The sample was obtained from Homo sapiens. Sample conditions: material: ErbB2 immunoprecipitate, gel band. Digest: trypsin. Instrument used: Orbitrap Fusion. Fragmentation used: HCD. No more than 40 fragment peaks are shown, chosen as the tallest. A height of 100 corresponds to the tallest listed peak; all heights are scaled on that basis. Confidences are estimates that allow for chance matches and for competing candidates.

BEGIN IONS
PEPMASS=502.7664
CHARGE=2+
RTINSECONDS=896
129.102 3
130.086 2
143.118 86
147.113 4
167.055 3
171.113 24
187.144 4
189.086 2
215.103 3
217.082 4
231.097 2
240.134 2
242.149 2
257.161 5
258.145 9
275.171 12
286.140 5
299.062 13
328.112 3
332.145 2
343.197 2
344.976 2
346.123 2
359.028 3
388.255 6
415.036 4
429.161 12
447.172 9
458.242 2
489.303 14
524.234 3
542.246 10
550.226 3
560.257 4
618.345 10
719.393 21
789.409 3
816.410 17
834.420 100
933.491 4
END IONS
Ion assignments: 147.11 (y1), 275.17 (y2), 388.26 (y3), 489.30 (y4), 618.35 (y5), 719.39 (y6), 834.42 (y7), 933.49 (y8), 171.11 (b2), 286.14 (b3), 129.10 (y1-H2O), 130.09 (y1-NH3), 257.16 (y2-H2O), 816.41 (y7-H2O), 458.24 (y8-H2O^2), 143.12 (a2), 258.15 (a3), 189.09 (int. DT-CO), 215.10 (int. VD), 217.08 (int. DT), 231.10 (int. TE), 242.15 (int. LQ), 328.11 (int. DTE-H2O), 332.15 (int. TET), 343.20 (int. TLQ), 346.12 (int. DTE), 447.17 (int. DTET)
Peptide call: AVDTETLQK
How sure: 0.99
Alternative assignments: n/a
Mods: none | Elemental formula: C42H73N11O17 | Mass error: -0.3 ppm | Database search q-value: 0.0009 | Protein: Probable ATP-dependent RNA helicase DDX60 (DDX60, Q8IY21) | Observed mass: 1003.518 Da | Order not shown by the fragments: none